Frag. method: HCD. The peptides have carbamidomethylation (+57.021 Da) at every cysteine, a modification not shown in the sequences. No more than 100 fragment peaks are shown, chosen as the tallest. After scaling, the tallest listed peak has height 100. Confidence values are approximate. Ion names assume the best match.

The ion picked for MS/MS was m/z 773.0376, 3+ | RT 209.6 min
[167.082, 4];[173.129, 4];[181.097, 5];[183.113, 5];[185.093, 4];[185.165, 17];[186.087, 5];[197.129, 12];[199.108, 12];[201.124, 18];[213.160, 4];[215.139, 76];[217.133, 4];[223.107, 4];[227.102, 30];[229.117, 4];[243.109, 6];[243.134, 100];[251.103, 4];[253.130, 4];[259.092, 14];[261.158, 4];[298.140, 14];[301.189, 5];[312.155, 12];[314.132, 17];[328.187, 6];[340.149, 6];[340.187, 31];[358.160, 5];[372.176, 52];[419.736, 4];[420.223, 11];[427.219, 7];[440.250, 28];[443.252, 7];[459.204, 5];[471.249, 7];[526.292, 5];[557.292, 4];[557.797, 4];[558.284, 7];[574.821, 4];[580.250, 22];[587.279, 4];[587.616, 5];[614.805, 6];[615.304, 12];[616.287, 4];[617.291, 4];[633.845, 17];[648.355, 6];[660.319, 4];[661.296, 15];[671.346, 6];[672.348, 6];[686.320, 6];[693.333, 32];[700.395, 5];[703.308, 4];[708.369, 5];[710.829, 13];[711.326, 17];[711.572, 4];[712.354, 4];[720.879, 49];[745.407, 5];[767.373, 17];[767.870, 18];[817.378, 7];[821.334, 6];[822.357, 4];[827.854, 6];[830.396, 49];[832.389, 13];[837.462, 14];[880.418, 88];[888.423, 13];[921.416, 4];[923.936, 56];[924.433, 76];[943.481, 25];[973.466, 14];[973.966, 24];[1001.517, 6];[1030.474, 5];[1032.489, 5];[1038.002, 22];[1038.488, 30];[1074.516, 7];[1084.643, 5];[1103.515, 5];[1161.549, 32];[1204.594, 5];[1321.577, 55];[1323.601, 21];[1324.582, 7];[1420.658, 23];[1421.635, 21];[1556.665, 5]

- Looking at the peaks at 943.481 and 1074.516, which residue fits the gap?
  They sit 131.035 apart, and that matches methionine (M) (residue mass 131.040).

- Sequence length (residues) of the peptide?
  Length: 20 residues.

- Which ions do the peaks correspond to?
  420.223 y(4)
580.250 y(5) +C
693.333 y(6) +L
830.396 y(7) +H
943.481 y(8) +L
1074.516 y(9) +M
1161.549 y(10) +S
1321.577 y(11) +C
661.296 y(11)^2
1420.658 y(12) +V
710.829 y(12)^2
767.373 y(13)^2 +L
880.418 y(15)^2 +PE
923.936 y(16)^2 +S
973.466 y(17)^2 +V
1038.002 y(18)^2 +E
243.134 b(2) +LE
372.176 b(3) +E
471.249 b(4) +V
558.284 b(5) +S
215.139 a(2)
443.252 a(4)
167.082 int SP-H2O
185.093 int SP
185.165 int LV-CO
199.108 int PE-CO
201.124 int EV-CO
213.160 int LV
227.102 int PE
229.117 int EV
259.092 int EE
314.132 int SPE
340.149 int EEV-H2O
340.187 int PEL
358.160 int EEV
427.219 int SPEL
686.320 int PELVCS
711.326 y(12)^2 13C
767.870 y(13)^2 13C
924.433 y(16)^2 13C
973.966 y(17)^2 13C

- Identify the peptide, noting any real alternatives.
  LEEVSPELVCSMLHLCSGTR (0.99)